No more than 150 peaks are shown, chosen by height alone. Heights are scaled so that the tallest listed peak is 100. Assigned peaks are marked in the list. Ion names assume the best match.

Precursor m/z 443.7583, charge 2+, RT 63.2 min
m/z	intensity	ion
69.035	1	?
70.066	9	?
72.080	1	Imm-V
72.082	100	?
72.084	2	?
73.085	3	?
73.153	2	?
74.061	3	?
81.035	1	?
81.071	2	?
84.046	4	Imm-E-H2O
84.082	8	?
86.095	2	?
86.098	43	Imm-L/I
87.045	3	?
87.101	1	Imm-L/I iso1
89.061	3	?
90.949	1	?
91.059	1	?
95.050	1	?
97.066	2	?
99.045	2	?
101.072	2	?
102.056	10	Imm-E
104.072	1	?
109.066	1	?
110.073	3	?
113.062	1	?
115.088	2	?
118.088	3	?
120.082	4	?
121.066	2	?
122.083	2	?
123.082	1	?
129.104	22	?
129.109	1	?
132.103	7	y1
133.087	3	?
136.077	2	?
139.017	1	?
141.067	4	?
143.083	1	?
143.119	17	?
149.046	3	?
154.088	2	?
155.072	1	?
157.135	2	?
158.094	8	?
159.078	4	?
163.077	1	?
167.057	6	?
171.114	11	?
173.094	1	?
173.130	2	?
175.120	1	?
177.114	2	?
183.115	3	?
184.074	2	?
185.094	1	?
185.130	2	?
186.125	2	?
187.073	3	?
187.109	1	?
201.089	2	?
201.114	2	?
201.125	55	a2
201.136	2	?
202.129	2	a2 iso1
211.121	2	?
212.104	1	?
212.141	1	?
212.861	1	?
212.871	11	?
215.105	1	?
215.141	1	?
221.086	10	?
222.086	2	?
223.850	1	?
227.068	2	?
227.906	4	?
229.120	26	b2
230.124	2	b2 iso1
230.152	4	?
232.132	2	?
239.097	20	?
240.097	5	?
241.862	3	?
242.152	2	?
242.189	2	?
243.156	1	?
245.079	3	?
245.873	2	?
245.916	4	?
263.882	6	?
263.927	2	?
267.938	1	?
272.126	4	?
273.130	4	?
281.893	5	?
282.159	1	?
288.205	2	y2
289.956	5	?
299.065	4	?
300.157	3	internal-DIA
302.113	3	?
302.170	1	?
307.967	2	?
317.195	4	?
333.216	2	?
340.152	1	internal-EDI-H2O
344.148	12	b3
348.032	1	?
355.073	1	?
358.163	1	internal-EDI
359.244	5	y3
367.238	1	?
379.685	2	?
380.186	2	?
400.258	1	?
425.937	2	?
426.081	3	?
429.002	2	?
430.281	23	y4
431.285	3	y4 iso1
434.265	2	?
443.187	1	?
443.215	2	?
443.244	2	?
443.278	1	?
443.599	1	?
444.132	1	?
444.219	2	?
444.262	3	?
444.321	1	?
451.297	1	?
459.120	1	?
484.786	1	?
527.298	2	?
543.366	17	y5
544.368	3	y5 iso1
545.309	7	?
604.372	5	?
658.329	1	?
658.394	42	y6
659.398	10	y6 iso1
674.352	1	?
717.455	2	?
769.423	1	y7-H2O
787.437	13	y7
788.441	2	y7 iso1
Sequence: VEDIAARL (very strong, 99%)
Chemical formula: C38H67N11O13
Theoretical neutral mass: 885.4920 Da
Matched intensity: 38%
Bonds covered: 7 of 7
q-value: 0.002
Observed mass: 885.502 Da
Order not shown by the fragments: none

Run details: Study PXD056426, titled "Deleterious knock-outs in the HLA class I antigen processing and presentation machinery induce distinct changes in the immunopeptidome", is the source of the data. The sample was taken from Homo sapiens. Conditions of this sample: strain: HAP1; material: cultured cells; extract: HLA class I immunopeptides (W6/32 immunoprecipitation). No protease was used to prepare these peptides. Tandem mass spectra were obtained on Q Exactive HF by means of HCD fragmentation.